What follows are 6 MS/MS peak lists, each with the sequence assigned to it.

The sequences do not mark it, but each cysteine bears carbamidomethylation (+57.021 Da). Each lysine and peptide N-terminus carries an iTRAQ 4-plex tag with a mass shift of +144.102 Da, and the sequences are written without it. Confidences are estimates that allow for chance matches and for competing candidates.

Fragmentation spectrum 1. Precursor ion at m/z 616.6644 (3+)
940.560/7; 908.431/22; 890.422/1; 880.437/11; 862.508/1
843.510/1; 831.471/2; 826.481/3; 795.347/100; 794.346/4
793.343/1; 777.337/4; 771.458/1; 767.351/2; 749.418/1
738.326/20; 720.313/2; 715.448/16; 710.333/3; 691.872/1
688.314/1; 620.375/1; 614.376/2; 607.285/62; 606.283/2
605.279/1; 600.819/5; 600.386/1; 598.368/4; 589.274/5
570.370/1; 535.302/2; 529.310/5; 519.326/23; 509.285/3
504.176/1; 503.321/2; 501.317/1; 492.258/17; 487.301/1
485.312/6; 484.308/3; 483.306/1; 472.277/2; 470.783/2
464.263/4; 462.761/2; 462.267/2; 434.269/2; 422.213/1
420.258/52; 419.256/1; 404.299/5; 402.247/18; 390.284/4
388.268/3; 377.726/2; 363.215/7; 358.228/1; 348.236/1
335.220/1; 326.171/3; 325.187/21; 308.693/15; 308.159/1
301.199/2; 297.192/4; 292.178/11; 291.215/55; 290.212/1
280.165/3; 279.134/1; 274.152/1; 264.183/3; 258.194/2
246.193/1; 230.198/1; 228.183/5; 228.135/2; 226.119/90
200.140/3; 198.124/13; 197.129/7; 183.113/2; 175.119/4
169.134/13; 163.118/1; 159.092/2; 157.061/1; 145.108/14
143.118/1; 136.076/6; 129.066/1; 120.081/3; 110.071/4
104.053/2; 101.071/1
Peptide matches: {"FAEDMGIPQVPVEK": "99%"}
Precursor mass error: -1.6 ppm
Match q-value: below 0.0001
Source protein: Isoaspartyl peptidase/L-asparaginase (Asrgl1, Q8C0M9)
Protein's organism: Mus musculus
Observed mass: 1846.971 Da
What each peak is: 101.071 -> immonium Q, 104.053 -> immonium M, 120.081 -> immonium F, 145.108 -> intact tag, 169.134 -> int VP-CO, 197.129 -> int VP, 198.124 -> int PQ-CO, 200.140 -> int QV-CO, 226.119 -> int PQ, 228.135 -> int QV, 264.183 -> a1, 291.215 -> y1, 292.178 -> b1, 308.159 -> int PVE-H2O, 308.693 -> y4²⁺, 325.187 -> int PQV, 326.171 -> int PVE, 335.220 -> a2, 358.228 -> y5²⁺, 363.215 -> b2, 402.247 -> y2-H2O, 420.258 -> y2, 462.267 -> y7-NH3²⁺, 464.263 -> a3, 470.783 -> y7²⁺, 492.258 -> b3, 501.317 -> y3-H2O, 519.326 -> y3, 589.274 -> b4-H2O, 598.368 -> y4-H2O, 607.285 -> b4, 710.333 -> a5, 715.448 -> y5, 720.313 -> b5-H2O, 738.326 -> b5, 767.351 -> a6, 777.337 -> b6-H2O, 795.347 -> b6, 826.481 -> y6-NH3, 843.510 -> y6, 880.437 -> a7, 890.422 -> b7-H2O, 908.431 -> b7, 940.560 -> y7

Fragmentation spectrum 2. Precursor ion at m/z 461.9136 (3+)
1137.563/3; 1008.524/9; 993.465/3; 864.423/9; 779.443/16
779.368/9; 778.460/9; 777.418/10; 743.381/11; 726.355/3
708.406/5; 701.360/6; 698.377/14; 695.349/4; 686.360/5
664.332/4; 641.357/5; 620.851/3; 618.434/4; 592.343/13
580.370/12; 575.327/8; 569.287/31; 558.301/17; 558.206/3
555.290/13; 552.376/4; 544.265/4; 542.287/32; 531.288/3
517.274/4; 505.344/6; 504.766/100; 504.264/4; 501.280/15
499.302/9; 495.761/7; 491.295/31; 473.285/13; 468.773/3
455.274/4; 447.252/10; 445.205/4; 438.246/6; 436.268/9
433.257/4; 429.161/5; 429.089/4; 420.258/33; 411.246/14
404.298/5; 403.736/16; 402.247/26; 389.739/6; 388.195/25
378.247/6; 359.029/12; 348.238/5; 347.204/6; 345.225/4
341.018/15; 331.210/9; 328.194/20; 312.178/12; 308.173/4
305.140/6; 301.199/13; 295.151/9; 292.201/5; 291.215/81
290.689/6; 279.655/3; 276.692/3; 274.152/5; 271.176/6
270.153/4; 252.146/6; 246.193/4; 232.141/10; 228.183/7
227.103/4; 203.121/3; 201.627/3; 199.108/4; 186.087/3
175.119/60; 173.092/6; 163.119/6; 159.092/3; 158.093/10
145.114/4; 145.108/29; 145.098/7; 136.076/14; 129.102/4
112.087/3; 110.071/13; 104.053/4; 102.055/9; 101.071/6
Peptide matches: {"ENLGQGVMVHR": "99%"}
Precursor mass error: -1.5 ppm
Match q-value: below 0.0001
Source protein: Epoxide hydrolase 1 (Ephx1, Q9D379)
Protein's organism: Mus musculus
Observed mass: 1382.719 Da
What each peak is: 101.071 -> immonium Q, 102.055 -> immonium E, 104.053 -> immonium M, 110.071 -> immonium H, 112.087 -> immonium R-NH3, 145.108 -> intact tag, 158.093 -> y1-NH3, 175.119 -> y1, 274.152 -> b1, 295.151 -> y2-NH3, 312.178 -> y2, 388.195 -> b2, 411.246 -> y3, 473.285 -> a3, 501.280 -> b3, 542.287 -> y4, 558.301 -> b4, 641.357 -> y5, 686.360 -> b5, 698.377 -> y6, 726.355 -> b6-NH3, 743.381 -> b6

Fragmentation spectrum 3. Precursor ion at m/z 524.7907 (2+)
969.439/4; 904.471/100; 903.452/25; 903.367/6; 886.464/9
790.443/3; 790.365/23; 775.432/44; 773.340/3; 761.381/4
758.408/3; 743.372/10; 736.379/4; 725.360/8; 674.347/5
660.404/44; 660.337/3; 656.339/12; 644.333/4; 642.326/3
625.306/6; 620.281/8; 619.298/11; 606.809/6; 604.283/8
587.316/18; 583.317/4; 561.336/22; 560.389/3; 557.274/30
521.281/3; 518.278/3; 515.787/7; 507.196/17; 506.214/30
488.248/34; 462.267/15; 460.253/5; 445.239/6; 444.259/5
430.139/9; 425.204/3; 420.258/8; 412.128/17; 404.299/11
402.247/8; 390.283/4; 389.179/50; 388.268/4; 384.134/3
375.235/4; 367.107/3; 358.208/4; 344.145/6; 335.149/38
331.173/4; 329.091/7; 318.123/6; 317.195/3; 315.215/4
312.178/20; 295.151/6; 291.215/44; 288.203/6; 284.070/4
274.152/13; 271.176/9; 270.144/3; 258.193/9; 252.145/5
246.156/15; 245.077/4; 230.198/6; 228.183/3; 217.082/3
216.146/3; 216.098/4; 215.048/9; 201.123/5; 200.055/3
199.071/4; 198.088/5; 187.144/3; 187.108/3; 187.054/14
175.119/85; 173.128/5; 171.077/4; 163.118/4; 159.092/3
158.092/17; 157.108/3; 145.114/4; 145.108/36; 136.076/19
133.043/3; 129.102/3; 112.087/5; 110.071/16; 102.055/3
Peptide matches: {"EDVVSSIR": "99%"}
Precursor mass error: -1.3 ppm
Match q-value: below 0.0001
Source protein: Mitochondrial import receptor subunit TOM5 homolog (Tomm5, B1AXP6)
Protein's organism: Mus musculus
Observed mass: 1047.567 Da
What each peak is: 102.055 -> immonium E, 112.087 -> immonium R-NH3, 145.108 -> intact tag, 157.108 -> y1-H2O, 158.092 -> y1-NH3, 175.119 -> y1, 246.156 -> a1, 271.176 -> y2-NH3, 274.152 -> b1, 288.203 -> y2, 358.208 -> y3-NH3, 375.235 -> y3, 389.179 -> b2, 444.259 -> y4-H2O, 445.239 -> y4-NH3, 460.253 -> a3, 462.267 -> y4, 488.248 -> b3, 515.787 -> precursor-H2O²⁺, 561.336 -> y5, 587.316 -> b4, 656.339 -> b5-H2O, 660.404 -> y6, 674.347 -> b5, 743.372 -> b6-H2O, 758.408 -> y7-NH3, 761.381 -> b6, 775.432 -> y7

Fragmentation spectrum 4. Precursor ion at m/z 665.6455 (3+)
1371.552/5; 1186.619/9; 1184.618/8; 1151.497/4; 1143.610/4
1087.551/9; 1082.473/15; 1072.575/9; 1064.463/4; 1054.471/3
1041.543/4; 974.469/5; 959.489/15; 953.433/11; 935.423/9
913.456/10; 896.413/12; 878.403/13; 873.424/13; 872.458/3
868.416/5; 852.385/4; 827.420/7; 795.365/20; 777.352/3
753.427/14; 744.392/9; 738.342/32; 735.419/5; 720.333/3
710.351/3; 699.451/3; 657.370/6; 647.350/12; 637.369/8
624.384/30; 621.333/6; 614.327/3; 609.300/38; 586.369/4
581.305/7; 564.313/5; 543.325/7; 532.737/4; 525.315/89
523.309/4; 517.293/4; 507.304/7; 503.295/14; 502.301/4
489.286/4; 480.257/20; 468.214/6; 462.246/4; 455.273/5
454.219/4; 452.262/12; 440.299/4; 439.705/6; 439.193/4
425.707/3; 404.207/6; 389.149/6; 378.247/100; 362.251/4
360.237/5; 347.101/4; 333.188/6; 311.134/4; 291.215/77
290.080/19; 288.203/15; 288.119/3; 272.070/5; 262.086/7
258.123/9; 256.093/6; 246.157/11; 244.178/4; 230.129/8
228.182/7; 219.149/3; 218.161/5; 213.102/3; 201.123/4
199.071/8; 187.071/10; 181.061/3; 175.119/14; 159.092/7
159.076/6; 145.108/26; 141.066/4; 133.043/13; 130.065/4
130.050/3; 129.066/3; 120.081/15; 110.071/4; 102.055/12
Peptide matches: {"TSFEEGTGECEVFSK": "99%"}
Precursor mass error: -1.8 ppm
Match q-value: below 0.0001
Source protein: Heat shock 70 kDa protein 4L (Hspa4l, P48722)
Protein's organism: Mus musculus
Observed mass: 1993.915 Da
What each peak is: 102.055 -> immonium E, 120.081 -> immonium F, 133.043 -> immonium C(cam), 141.066 -> int GT-H2O, 145.108 -> intact tag, 159.076 -> int GT, 187.071 -> int EG, 218.161 -> a1, 246.157 -> b1, 262.086 -> int EC-CO, 272.070 -> int EC-H2O, 288.119 -> int EGT, 290.080 -> int EC, 291.215 -> y1, 333.188 -> b2, 347.101 -> int GEC, 360.237 -> y2-H2O, 378.247 -> y2, 389.149 -> int CEV, 452.262 -> a3, 462.246 -> b3-H2O, 480.257 -> b3, 507.304 -> y3-H2O, 525.315 -> y3, 581.305 -> a4, 609.300 -> b4, 624.384 -> y4, 710.351 -> a5, 720.333 -> b5-H2O, 735.419 -> y5-H2O, 738.342 -> b5, 753.427 -> y5, 777.352 -> b6-H2O, 795.365 -> b6, 868.416 -> a7, 878.403 -> b7-H2O, 896.413 -> b7, 913.456 -> y6, 935.423 -> b8-H2O, 953.433 -> b8, 1064.463 -> b9-H2O, 1082.473 -> b9, 1371.552 -> b11

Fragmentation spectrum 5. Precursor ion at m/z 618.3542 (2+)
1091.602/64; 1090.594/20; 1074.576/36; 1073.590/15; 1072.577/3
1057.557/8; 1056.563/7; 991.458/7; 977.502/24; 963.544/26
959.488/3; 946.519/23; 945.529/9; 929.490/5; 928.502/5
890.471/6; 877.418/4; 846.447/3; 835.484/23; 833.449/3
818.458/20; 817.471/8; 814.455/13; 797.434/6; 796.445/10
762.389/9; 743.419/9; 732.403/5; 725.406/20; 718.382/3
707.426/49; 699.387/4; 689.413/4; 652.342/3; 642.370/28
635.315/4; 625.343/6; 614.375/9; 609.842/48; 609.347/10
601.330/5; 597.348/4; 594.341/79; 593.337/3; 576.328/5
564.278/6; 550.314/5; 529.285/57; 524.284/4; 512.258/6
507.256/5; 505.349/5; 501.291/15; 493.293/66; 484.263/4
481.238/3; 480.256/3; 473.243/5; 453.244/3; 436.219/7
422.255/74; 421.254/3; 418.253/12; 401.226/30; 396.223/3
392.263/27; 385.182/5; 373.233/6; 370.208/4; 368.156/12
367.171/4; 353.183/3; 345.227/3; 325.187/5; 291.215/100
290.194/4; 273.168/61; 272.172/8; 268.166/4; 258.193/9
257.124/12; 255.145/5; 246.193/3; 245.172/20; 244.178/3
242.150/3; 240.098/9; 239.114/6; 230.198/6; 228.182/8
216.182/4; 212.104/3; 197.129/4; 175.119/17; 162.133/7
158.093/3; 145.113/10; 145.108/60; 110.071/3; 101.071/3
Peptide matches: {"QQQLTAMK": "99%"}
Precursor mass error: -0.7 ppm
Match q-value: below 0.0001
Observed mass: 1234.694 Da
What each peak is: 101.071 -> immonium Q, 145.108 -> intact tag, 242.150 -> int QL, 245.172 -> a1, 257.124 -> int QQ, 273.168 -> b1, 291.215 -> y1, 370.208 -> int QQL, 373.233 -> a2, 401.226 -> b2, 422.255 -> y2, 493.293 -> y3, 501.291 -> a3, 512.258 -> b3-NH3, 529.285 -> b3, 576.328 -> y4-H2O, 594.341 -> y4, 609.347 -> precursor-H2O²⁺, 609.842 -> precursor-NH3²⁺, 614.375 -> a4, 625.343 -> b4-NH3, 642.370 -> b4, 689.413 -> y5-H2O, 707.426 -> y5, 725.406 -> b5-H2O, 743.419 -> b5, 796.445 -> b6-H2O, 797.434 -> b6-NH3, 814.455 -> b6, 817.471 -> y6-H2O, 818.458 -> y6-NH3, 835.484 -> y6, 945.529 -> y7-H2O, 946.519 -> y7-NH3, 963.544 -> y7

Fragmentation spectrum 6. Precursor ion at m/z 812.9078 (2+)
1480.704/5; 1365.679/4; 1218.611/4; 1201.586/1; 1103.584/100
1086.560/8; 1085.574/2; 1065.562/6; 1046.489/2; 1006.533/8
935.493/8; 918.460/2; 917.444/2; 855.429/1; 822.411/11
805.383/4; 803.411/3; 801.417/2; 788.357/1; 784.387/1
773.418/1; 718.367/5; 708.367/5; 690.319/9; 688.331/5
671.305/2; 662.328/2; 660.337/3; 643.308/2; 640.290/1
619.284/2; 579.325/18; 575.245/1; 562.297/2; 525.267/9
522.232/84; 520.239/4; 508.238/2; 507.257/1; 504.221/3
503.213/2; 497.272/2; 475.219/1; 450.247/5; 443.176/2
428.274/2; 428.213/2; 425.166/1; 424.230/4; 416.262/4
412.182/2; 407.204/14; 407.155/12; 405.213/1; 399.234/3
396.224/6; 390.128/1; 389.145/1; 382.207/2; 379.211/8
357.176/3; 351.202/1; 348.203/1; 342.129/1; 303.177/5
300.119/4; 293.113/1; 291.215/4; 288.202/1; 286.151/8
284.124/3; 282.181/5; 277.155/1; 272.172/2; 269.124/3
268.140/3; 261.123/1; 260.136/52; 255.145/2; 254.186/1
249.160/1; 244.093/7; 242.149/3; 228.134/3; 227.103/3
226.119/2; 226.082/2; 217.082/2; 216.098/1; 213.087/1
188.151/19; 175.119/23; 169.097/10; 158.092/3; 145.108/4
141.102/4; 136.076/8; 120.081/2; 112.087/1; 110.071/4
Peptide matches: {"DFDPAINEYLQR": "99%"}
Precursor mass error: -0.3 ppm
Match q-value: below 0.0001
Observed mass: 1623.801 Da
What each peak is: 112.087 -> immonium R-NH3, 120.081 -> immonium F, 136.076 -> immonium Y, 141.102 -> int PA-CO, 145.108 -> intact tag, 158.092 -> y1-NH3, 169.097 -> int PA, 175.119 -> y1, 213.087 -> int DP, 216.098 -> int NE-CO, 226.082 -> int NE-H2O, 228.134 -> int IN, 242.149 -> int LQ, 244.093 -> int NE, 249.160 -> int YL-CO, 260.136 -> b1, 277.155 -> int YL, 282.181 -> int PAI, 284.124 -> int DPA, 286.151 -> y2-NH3, 293.113 -> int EY, 303.177 -> y2, 357.176 -> int INE, 379.211 -> a2, 389.145 -> int NEY-H2O, 396.224 -> int PAIN, 399.234 -> y3-NH3, 405.213 -> int YLQ, 407.155 -> int NEY, 407.204 -> b2, 416.262 -> y3, 428.213 -> int AINE, 504.221 -> b3-H2O, 520.239 -> int INEY, 522.232 -> b3, 525.267 -> int PAINE, 562.297 -> y4-NH3, 579.325 -> y4, 619.284 -> b4, 662.328 -> a5, 688.331 -> int PAINEY, 690.319 -> b5, 708.367 -> y5, 803.411 -> b6, 805.383 -> y6-NH3, 822.411 -> y6, 917.444 -> b7, 918.460 -> y7-NH3, 935.493 -> y7, 1006.533 -> y8, 1046.489 -> b8, 1085.574 -> y9-H2O, 1086.560 -> y9-NH3, 1103.584 -> y9, 1201.586 -> y10-NH3, 1218.611 -> y10, 1365.679 -> y11

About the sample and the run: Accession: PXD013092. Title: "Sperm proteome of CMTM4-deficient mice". The sample material stems from Mus musculus. Recorded for this sample: material: sperm; itraq mix: Cmtm4 knockout and wild type. Peptides were generated by digestion with trypsin. Note that the instrument was Q Exactive.